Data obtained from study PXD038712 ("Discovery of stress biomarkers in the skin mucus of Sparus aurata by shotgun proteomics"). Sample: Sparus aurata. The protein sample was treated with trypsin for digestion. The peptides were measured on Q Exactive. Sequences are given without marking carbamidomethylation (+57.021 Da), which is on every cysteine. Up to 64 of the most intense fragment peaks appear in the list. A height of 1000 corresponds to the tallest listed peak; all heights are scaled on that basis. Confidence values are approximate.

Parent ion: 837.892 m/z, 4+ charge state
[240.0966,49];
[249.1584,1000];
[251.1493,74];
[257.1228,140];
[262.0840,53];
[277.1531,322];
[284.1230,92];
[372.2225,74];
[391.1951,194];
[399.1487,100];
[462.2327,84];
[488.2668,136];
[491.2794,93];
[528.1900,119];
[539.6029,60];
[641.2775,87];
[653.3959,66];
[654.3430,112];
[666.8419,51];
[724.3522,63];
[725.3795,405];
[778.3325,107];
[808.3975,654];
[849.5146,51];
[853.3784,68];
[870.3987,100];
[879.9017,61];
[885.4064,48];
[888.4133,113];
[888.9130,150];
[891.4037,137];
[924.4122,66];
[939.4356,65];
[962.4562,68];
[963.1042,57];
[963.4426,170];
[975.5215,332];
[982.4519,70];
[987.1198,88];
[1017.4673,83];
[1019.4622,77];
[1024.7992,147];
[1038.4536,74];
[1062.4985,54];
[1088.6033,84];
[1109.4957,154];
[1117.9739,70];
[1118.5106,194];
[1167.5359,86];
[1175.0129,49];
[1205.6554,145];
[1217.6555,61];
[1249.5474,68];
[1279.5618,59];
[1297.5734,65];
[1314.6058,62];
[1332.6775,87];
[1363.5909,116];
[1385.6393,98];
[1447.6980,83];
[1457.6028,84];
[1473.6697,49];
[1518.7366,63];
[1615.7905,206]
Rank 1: YLNAAYARDEFASTCPADDEIHIAYSSVAK - 99%
Formula: C147H218N38O50S; Intensity explained: 73%; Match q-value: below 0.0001; Source protein: Chloride intracellular channel protein (CLIC1, A0A671WYM6); Position in protein: 210-239; Species: Sparus aurata; Measured neutral mass: 3347.539 Da
Fragment assignments: a2 (249.1584) | internal-IH (251.1493) | internal-NAA (257.1228) | internal-TC (262.0840) | b2 (277.1531) | internal-PAD (284.1230) | b3 (391.1951) | internal-PADD (399.1487) | b4 (462.2327) | y9++ (488.2668) | y5 (491.2794) | internal-PADDE (528.1900) | internal-PADDEI (641.2775) | y6 (654.3430) | y12++ (666.8419) | y13++ (724.3522) | y7 (725.3795) | y15++ (808.3975) | y16-NH3++ (879.9017) | y16++ (888.4133) | y16++ 13C (888.9130) | y25+++ (939.4356) | y26+++ (963.1042) | y26+++ 13C (963.4426) | y9 (975.5215) | y18++ (982.4519) | y28+++ (1024.7992) | y29+++ (1062.4985) | y10 (1088.6033) | b10 (1167.5359) | y11 (1217.6555) | b11-NH3 (1297.5734) | b11 (1314.6058) | y12 (1332.6775) | b12 (1385.6393) | y13 (1447.6980) | y14 (1518.7366) | y15 (1615.7905)